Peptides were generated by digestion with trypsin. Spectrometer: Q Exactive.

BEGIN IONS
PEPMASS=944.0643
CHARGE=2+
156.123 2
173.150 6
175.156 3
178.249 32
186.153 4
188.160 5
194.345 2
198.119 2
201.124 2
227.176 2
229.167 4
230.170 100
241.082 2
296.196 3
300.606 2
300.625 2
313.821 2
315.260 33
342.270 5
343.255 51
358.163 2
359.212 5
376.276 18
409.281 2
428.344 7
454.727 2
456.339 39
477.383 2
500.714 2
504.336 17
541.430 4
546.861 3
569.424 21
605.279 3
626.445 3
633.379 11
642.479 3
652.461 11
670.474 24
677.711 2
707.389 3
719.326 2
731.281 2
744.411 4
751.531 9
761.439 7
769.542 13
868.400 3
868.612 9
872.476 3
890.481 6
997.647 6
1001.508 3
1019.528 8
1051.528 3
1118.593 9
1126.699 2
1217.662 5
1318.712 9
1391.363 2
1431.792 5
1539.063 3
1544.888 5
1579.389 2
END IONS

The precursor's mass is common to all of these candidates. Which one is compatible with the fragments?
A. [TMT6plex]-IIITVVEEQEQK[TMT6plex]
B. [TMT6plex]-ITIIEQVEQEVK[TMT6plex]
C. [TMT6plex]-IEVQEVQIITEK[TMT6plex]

A

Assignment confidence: 99%
Ion assignments:
- internal-TV, 201.124
- internal-II, 227.176
- cleaved tag, 230.170
- a1, 315.260
- b1, 343.255
- internal-VEE, 358.163
- y1, 376.276
- a2, 428.344
- b2, 456.339
- y2, 504.336
- a3, 541.430
- b3, 569.424
- y3, 633.379
- a4, 642.479
- b4-H2O, 652.461
- b4, 670.474
- y10-H2O^2, 707.389
- y4-NH3, 744.411
- b5-H2O, 751.531
- y4, 761.439
- b5, 769.542
- b6, 868.612
- y5-H2O, 872.476
- y5, 890.481
- b7, 997.647
- y6-H2O, 1001.508
- y6, 1019.528
- y7, 1118.593
- b8, 1126.699
- y8, 1217.662
- y9, 1318.712
- y10, 1431.792
- y11, 1544.888